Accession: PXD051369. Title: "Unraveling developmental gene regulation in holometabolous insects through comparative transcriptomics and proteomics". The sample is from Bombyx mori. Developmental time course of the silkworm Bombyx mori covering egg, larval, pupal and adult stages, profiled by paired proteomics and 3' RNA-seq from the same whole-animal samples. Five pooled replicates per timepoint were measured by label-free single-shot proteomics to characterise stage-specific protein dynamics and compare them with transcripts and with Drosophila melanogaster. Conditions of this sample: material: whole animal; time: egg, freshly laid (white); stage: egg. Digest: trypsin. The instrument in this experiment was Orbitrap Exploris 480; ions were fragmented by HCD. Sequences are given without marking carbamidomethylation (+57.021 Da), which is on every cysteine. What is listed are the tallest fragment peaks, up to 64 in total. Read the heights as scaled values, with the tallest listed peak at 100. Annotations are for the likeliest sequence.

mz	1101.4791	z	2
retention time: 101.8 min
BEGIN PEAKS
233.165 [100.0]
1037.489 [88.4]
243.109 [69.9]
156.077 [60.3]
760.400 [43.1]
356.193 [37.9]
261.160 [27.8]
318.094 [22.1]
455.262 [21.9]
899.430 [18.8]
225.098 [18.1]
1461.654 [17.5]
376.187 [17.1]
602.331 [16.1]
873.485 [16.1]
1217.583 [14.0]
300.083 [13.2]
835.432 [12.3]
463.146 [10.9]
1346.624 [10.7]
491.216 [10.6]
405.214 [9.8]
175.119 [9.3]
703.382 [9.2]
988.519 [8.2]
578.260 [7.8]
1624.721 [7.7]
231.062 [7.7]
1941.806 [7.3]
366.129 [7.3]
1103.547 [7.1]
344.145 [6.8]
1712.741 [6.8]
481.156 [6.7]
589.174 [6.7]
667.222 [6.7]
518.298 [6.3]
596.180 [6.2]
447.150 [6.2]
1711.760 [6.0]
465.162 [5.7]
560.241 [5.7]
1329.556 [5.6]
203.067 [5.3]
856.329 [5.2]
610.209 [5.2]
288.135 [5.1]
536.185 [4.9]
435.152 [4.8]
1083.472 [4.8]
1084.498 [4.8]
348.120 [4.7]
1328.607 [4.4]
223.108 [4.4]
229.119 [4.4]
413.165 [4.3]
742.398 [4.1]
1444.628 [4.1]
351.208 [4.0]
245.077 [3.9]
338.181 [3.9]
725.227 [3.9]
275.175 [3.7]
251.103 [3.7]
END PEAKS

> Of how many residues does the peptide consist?
19 residues long.

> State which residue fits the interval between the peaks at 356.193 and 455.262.
They sit 99.069 apart, and that matches valine (V) (residue mass 99.068).

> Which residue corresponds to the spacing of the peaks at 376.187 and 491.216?
The separation is 115.029, consistent with aspartate (D) at residue mass 115.027.

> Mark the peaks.
156.077 [y1 +H] | 243.109 [y2 +S] | 356.193 [y3 +I] | 455.262 [y4 +V] | 602.331 [y5 +F] | 703.382 [y6 +T] | 760.400 [y7 +G] | 873.485 [y8 +I] | 988.519 [y9 +D] | 1217.583 [y11 +DN] | 1346.624 [y12 +E] | 1461.654 [y13 +D] | 1624.721 [y14 +Y] | 1711.760 [y15 +S] | 1941.806 [y17 +DD] | 261.160 [b2 +FI] | 376.187 [b3 +D] | 491.216 [b4 +D] | 856.329 [b7 +SYD] | 225.098 [y2-H2O] | 338.181 [y3-H2O] | 1328.607 [y12-H2O] | 1444.628 [y13-NH3] | 560.241 [b5-H2O] | 233.165 [a2] | 203.067 [int(DS)] | 223.108 [int(SY-CO)] | 229.119 [int(ID)] | 231.062 [int(DD)] | 245.077 [int(DE)] | 251.103 [int(SY)] | 300.083 [int(DDS-H2O)] | 318.094 [int(DDS)] | 344.145 [int(IDD)] | 348.120 [int(DSY-H2O)] | 366.129 [int(DSY)] | 405.214 [int(GTFV)] | 481.156 [int(DDSY)]

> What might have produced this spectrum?
FIDDSYDEDNDIGTFVISH [0.99]

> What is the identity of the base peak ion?
Identity of m/z 233.165: a2 - the first 2 residues (FI), charge 1+, minus CO.

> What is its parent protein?
Vitellogenin (VG, Q27309), residues 782 to 800; number of other genes with the same peptide: 1.

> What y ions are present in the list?
y1, y2, y3, y4, y5, y6, y7, y8, y9, y11, y12, y13, y14, y15 and y17.

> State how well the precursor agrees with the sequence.
m/z calculated: 1101.4791. Resulting error: 0.0 ppm.